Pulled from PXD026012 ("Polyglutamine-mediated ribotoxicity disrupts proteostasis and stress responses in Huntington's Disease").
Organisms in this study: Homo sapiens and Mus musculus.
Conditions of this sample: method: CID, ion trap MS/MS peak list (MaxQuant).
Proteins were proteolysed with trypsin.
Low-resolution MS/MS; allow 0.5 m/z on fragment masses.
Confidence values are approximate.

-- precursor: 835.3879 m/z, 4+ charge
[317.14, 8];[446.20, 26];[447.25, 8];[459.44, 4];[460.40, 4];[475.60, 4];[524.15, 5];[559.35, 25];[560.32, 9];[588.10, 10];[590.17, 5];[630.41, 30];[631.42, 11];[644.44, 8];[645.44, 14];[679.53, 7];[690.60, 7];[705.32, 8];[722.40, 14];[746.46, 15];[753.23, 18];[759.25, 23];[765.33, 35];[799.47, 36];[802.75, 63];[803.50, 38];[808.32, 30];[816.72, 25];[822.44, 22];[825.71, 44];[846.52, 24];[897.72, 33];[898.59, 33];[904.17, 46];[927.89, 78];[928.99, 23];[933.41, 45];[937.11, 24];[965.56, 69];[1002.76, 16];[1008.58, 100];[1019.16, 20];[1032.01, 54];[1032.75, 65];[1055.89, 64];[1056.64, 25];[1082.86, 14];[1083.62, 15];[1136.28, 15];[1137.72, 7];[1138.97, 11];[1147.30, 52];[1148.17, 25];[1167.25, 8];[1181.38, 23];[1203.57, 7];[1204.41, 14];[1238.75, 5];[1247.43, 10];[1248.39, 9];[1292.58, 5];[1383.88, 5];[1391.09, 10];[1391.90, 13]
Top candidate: AKVDEFPLC(cam)GHMVSDE(cam)YEQLSSEALEAAR
Match probability: 0.25
Competing matches: AKVDEFPLC(cam)GHMVSD(cam)EYEQLSSEALEAAR (0.25); AKVDEFPLC(cam)GHMVSDEYE(cam)QLSSEALEAAR (0.05); AKVDEFPLC(cam)GH(cam)MVSDEYEQLSSEALEAAR (0.05)
What each peak is, assuming the first: 317.14 y3 | 446.20 y4 | 559.35 y5 | 630.41 y6 | 846.52 y8 | 933.41 y9 | 524.15 y10²⁺ | 588.10 y11²⁺ | 690.60 b6 | 937.11 b16²⁺ | 679.53 b17³⁺ | 1082.86 b18²⁺ | 722.40 b18³⁺ | 1147.30 b19²⁺ | 765.33 b19³⁺ | 1203.57 b20²⁺ | 802.75 b20³⁺ | 1247.43 b21²⁺ | 904.17 b23³⁺ | 1391.09 b24²⁺ | 965.56 b25³⁺ | 1032.01 b27³⁺ | 1055.89 b28³⁺ | 447.25 y4 13C | 560.32 y5 13C | 631.42 y6 13C